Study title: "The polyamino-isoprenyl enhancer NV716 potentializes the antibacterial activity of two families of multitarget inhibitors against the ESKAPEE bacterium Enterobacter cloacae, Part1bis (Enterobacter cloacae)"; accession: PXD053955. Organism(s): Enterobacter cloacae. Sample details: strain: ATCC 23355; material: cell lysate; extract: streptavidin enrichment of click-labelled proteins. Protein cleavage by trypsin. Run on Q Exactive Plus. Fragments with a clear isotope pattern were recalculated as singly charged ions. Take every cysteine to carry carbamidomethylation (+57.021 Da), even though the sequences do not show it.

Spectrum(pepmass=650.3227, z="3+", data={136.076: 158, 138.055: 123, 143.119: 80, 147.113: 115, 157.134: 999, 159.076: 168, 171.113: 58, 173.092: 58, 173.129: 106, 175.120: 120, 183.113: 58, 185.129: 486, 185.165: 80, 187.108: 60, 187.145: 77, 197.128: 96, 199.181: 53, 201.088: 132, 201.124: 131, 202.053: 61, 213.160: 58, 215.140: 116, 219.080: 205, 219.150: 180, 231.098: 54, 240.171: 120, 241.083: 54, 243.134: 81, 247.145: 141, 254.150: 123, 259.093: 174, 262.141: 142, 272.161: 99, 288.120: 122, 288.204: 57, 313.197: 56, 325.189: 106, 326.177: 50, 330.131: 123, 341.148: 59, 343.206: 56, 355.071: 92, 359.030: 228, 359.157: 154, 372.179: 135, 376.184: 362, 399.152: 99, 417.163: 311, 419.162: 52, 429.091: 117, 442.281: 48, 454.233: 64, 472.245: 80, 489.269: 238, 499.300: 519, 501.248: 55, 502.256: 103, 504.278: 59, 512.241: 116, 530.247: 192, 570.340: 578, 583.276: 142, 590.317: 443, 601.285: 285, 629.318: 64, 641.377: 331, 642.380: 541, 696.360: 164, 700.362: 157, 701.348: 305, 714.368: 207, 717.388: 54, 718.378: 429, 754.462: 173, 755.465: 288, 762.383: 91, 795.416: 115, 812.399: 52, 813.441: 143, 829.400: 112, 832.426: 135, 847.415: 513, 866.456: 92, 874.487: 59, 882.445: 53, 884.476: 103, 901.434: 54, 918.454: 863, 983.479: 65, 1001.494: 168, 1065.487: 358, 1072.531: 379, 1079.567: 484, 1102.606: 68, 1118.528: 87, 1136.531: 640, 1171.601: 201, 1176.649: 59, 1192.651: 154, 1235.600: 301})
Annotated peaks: y1 +K = 147.113; y2 +D = 262.141; y3 +N = 376.184; y4 +L = 489.269; y5 +T = 590.317; y6 +Q = 718.378; y7 +E = 847.415; y8 +A = 918.454; y9 +M[+15.9949] = 1065.487; y10 +A = 1136.531; y11 +V = 1235.600; b2 +AL = 185.129; b3 +S = 272.161; b5 +AE = 472.245; b6 +E = 601.285; b7 +I = 714.368; b8 +V = 813.441; b9 +A = 884.476; y3-NH3 = 359.157; y6-H2O = 700.362; y6-NH3 = 701.348; y8-NH3 = 901.434; y9-CH4SO = 1001.494; y10-CH4SO = 1072.531; y10-H2O = 1118.528; y11-CH4SO = 1171.601; b3-H2O = 254.150; b4-H2O = 325.189; b5-H2O = 454.233; b6-H2O = 583.276; b7-H2O = 696.360; a2 = 157.134; int VA-CO = 143.119; int SA = 159.076; int VA = 171.113; int AE-CO = 173.092; int LS-CO = 173.129; int LS-H2O = 183.113; int IV-CO = 185.165; int TL-CO = 187.145; int TL-H2O = 197.128; int AE = 201.088; int LS = 201.124; int IV = 213.160; int TL = 215.140; int AM[+15.9949] = 219.080; int EE-CO = 231.098; int EE-H2O = 241.083; int EI = 243.134; int EE = 259.093; int SAE = 288.120; int AEE = 330.131; int EEI = 372.179; int SAEE = 417.163; int AM[+15.9949]AE = 419.162
Best hit: ALSAEEIVAM[+15.9949]AEQTLNDK (firm, 99%)
Precursor error: +0.2 ppm
Matched intensity: 64%
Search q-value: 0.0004
From protein: Pantothenate synthetase (panC, A0A7H8U9A4)
Protein positions: 219-236
Neutral mass: 1947.946 Da
Residues the ladder does not order: A1-L2, A4-E5